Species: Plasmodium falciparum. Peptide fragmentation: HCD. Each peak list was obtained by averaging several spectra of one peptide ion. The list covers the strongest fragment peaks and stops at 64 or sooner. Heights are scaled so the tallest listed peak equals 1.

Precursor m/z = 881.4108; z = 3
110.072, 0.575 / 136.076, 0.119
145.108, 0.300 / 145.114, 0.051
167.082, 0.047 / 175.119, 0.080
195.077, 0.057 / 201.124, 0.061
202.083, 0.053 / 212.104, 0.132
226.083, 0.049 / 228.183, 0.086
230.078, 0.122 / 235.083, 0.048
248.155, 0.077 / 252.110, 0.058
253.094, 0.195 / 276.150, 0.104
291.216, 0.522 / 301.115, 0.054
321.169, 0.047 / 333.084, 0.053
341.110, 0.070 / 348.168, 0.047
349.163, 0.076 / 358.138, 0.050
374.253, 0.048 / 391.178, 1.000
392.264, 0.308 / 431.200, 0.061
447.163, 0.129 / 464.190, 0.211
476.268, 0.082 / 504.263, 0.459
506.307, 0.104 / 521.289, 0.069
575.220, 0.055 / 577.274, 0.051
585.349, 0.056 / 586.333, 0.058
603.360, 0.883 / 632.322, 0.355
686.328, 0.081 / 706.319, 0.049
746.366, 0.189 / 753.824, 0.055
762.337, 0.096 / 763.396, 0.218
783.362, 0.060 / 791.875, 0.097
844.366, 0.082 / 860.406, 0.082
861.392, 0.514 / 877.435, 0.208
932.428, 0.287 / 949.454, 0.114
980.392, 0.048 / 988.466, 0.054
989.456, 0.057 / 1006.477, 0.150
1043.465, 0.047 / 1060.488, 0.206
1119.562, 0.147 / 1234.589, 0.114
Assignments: 291.216 (y_1 +K[+144.1021]), 392.264 (y_2 +T), 506.307 (y_3 +N), 603.360 (y_4 +P), 763.396 (y_5 +C[+57.0215]), 877.435 (y_6 +N), 1006.477 (y_7 +E), 1119.562 (y_8 +L), 1234.589 (y_9 +D), 686.328 (y_10 2+ +H), 791.875 (y_12 2+ +PN), 276.150 (b_1 +[+144.1021]-M), 391.178 (b_2 +D), 504.263 (b_3 +I), 632.322 (b_4 +Q), 746.366 (b_5 +N), 861.392 (b_6 +D), 932.428 (b_7 +A), 1060.488 (b_8 +Q), 762.337 (b_12 2+), 374.253 (y_2-H2O), 585.349 (y_4-H2O), 586.333 (y_4-NH3), 860.406 (y_6-NH3), 988.466 (y_7-H2O), 989.456 (y_7-NH3), 783.362 (y_12-NH3 2+), 844.366 (b_6-NH3), 1043.465 (b_8-NH3), 753.824 (b_12-NH3 2+), 248.155 (a_1), 476.268 (a_3), 202.083 (int ND-CO), 212.104 (int PN), 230.078 (int ND), 252.110 (int NH), 253.094 (int HD), 301.115 (int NDA), 349.163 (int PNH), 358.138 (int QND), 464.190 (int PNHD), 577.274 (int PNHDL), 706.319 (int PNHDLE), 110.072 (H immonium), 145.108 (cleaved tag)
Best match: [+144.1021]-MDIQNDAQPNHDLENC[+57.0215]PNTK[+144.1021]
Estimated confidence: firm
Mods: an iTRAQ 4-plex tag on the N-terminus, carbamidomethylation on C16 and an iTRAQ 4-plex tag on K20; Elemental formula: C102[13C]6H172N32[15N]2O39S2; Calculated mass: 2641.2104 Da; Backbone bonds with an ion: 18 of 19; Order not shown by the fragments: P9-N10